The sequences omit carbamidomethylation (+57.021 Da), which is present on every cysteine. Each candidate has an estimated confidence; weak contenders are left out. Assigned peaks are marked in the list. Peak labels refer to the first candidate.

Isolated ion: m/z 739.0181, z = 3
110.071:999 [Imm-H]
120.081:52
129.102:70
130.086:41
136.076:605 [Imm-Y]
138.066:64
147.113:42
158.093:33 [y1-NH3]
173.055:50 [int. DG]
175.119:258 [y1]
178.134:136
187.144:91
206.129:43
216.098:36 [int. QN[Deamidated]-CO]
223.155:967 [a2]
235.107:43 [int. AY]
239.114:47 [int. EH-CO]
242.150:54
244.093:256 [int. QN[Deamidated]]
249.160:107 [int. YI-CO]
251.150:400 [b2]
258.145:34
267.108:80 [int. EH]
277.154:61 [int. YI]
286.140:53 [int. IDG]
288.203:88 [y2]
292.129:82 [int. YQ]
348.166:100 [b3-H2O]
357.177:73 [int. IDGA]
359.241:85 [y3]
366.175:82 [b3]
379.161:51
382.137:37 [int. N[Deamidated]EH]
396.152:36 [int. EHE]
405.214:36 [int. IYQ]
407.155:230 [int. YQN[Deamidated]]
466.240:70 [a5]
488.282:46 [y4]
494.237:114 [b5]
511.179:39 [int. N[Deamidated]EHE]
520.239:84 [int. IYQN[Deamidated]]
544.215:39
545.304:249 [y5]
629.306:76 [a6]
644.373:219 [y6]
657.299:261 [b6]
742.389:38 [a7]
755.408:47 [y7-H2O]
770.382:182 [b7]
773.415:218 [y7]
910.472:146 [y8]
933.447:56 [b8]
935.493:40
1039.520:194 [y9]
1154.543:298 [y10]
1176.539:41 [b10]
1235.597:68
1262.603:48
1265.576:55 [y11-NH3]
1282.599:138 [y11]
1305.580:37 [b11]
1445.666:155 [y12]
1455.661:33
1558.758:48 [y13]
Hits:
1. HIDGAYIYQN[Deamidated]EHEVGEAIR (prob. 99%)
Calculated monoisotopic mass: 2214.0342 Da
Error: -0.8 ppm
Share of listed intensity explained: 89%
Bond coverage: 16 of 18
From protein: Aldo-keto reductase family 1 member D1 (AKR1D1, P51857)
Organism: Homo sapiens
Precursor neutral mass: 2214.032 Da
Residues whose order the peaks leave open: H1-I2, G4-A5

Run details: Origin (species): Homo sapiens. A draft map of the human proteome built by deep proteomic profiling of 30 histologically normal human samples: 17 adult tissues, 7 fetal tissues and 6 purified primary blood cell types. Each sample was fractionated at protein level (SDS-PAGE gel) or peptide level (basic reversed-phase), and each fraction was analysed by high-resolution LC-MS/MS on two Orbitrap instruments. Conditions of this sample: clinical group: histologically normal; time: adult; material: liver; extract: basic reversed-phase peptide fractionation; method: basic reversed-phase fractionation, LTQ Orbitrap Elite; fraction: 13. The protease used was trypsin. Peptide fragmentation: HCD.